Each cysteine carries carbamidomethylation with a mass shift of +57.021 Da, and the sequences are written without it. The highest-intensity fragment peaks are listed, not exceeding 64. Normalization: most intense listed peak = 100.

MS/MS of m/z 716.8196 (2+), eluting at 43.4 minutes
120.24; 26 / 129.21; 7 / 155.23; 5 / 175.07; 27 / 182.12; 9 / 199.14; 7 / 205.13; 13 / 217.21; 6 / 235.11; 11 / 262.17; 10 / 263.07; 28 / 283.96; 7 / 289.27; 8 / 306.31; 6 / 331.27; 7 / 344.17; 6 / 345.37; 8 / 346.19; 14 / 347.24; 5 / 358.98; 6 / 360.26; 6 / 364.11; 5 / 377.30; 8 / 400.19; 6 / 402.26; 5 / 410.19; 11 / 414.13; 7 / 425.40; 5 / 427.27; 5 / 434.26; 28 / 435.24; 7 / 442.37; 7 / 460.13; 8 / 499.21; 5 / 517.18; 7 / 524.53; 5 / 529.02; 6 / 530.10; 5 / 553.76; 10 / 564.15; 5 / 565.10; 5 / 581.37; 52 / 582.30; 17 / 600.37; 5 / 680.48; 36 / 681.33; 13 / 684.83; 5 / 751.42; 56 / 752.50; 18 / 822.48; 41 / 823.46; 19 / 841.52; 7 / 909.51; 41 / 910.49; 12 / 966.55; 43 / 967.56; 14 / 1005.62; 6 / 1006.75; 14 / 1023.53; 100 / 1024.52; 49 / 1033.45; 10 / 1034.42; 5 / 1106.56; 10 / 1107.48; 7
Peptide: FDM[Oxidation]GGSAAVFGAMR
ID confidence: almost certain
PTMs: oxidation on M3
Chemical formula: C61H93N17O19S2
Calculated mass: 1431.6275 Da
Precursor mass error: -2.0 ppm
Matched intensity: 69%
Cleavages seen: 12 of 13
Residues the ladder does not order: F1-D2
Explained peaks:
m/z 175.07: y1
m/z 235.11: a2
m/z 263.07: b2
m/z 289.27: y2-17
m/z 306.31: y2
m/z 360.26: y3-17
m/z 377.30: y3
m/z 410.19: b3
m/z 434.26: y4
m/z 435.24: y4 iso1
m/z 581.37: y5
m/z 582.30: y5 iso1
m/z 680.48: y6
m/z 681.33: y6 iso1
m/z 751.42: y7
m/z 752.50: y7 iso1
m/z 822.48: y8
m/z 823.46: y8 iso1
m/z 909.51: y9
m/z 910.49: y9 iso1
m/z 966.55: y10
m/z 967.56: y10 iso1
m/z 1005.62: y11-18
m/z 1023.53: y11
m/z 1024.52: y11 iso1

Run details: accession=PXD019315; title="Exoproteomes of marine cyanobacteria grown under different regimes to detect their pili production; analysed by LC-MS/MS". Taxon: Synechococcus sp. Proteins were subjected to digestion with trypsin. The spectra come from Orbitrap Fusion, and fragmentation was by HCD. Fragments were measured at unit resolution, so match them within 0.5 m/z.